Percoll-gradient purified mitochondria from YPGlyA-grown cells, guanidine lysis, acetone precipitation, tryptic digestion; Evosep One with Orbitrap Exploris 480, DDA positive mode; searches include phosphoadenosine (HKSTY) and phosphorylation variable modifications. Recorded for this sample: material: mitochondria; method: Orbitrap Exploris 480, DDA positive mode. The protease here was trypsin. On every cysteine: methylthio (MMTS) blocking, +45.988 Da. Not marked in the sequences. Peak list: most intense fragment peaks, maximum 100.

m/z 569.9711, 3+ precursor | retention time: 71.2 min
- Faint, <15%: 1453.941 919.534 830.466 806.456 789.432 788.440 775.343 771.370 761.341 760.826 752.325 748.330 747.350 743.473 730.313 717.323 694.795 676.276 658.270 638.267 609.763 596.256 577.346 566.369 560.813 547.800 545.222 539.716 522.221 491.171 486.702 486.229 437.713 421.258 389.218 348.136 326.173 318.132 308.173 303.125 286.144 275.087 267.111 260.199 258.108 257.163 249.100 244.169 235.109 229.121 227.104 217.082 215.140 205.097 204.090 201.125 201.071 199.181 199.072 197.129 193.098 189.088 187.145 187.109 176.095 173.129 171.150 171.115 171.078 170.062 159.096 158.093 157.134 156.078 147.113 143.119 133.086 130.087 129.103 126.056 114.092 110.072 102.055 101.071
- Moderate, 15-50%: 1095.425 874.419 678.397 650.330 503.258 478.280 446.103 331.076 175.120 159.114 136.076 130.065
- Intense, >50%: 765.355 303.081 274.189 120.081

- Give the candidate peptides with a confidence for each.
  SETTQELLQTVGFVR
Conf.: 99%

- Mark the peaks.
  101.071 Q immonium; 102.055 E immonium; 120.081 F immonium; 158.093 y1-NH3; 175.120 y1; 189.088 a2; 199.072 b2-H2O; 217.082 b2; 257.163 y2-NH3; 274.189 y2; 318.132 b3; 421.258 y3; 478.280 y4; 577.346 y5; 658.270 b6-H2O; 676.276 b6; 678.397 y6; 788.440 y7-H2O; 789.432 y7-NH3; 806.456 y7; 919.534 y8